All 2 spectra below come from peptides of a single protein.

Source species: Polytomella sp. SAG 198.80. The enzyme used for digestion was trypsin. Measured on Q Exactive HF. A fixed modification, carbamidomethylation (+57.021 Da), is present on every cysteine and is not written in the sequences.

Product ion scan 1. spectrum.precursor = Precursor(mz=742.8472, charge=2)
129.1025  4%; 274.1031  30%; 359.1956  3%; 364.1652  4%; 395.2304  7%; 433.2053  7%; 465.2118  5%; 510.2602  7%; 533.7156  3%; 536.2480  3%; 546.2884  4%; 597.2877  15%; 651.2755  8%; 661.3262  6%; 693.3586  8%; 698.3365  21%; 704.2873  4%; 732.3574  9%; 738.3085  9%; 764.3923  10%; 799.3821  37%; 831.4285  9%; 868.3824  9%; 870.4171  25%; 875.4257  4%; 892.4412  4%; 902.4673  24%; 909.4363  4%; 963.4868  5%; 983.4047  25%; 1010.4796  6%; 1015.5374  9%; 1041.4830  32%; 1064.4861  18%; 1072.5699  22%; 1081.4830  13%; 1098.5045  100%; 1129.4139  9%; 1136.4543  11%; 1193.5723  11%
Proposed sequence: TGDLGGNATTSDFTK
P(correct): 99%
Other candidates: none
Peak assignments:
| m/z | ion |
|---|---|
| 1098.5045 | y11 |
| 799.3821 | y7 |
| 1041.4830 | y10 |
| 274.1031 | b3 |
| 870.4171 | y8 |
| 698.3365 | y6 |
| 597.2877 | y5 |
| 1081.4830 | y11-NH3 |
| 1193.5723 | y12-H2O |
| 510.2602 | y4 |
| 395.2304 | y3 |
| 129.1025 | y1-H2O |
Likely also present: KADVGIAVAGATDAAR (2+, m/z 743.41): y7 661.3262, y9 831.4285, y10 902.4673, y12 1072.5699

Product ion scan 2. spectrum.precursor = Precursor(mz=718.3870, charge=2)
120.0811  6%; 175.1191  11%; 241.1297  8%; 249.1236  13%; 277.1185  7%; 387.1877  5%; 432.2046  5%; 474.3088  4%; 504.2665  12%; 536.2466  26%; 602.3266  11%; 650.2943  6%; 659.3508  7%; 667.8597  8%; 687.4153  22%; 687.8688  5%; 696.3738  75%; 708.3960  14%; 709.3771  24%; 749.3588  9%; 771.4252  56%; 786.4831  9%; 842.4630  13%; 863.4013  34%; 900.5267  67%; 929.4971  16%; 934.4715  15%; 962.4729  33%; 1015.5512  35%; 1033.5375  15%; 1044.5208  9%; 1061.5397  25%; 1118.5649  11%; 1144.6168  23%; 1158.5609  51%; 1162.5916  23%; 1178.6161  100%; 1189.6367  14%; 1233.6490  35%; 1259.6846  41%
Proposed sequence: TRYDNVNVVTVR
P(correct): 99%
Other candidates: none
Peak assignments:
| m/z | ion |
|---|---|
| 1178.6161 | y10 |
| 900.5267 | y8 |
| 1015.5512 | y9 |
| 863.4013 | b7 |
| 962.4729 | b8 |
| 536.2466 | b4 |
| 1061.5397 | b9 |
| 709.3771 | p-H2O^2 |
| 1162.5916 | b10 |
| 687.4153 | y6 |
| 934.4715 | a8 |
| 1033.5375 | a9 |
| 175.1191 | y1 |
| 786.4831 | y7 |
| 1044.5208 | b9-NH3 |
| 749.3588 | b6 |
| 667.8597 | y11^2 |
| 241.1297 | b2-NH3 |
| 659.3508 | y11-NH3^2 |
| 650.2943 | b5 |
| 432.2046 | b7^2 |
| 474.3088 | y4 |

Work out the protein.
Isopropylmalate dehydrogenase-like domain-containing protein (PPAR00522_LOCUS17778, A0A7S0VFD1, Polytomella parva).

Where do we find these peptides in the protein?
TRYDNVNVVTVR (132-143), TGDLGGNATTSDFTK (339-353).

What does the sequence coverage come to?
Coverage 8% (27/359 residues).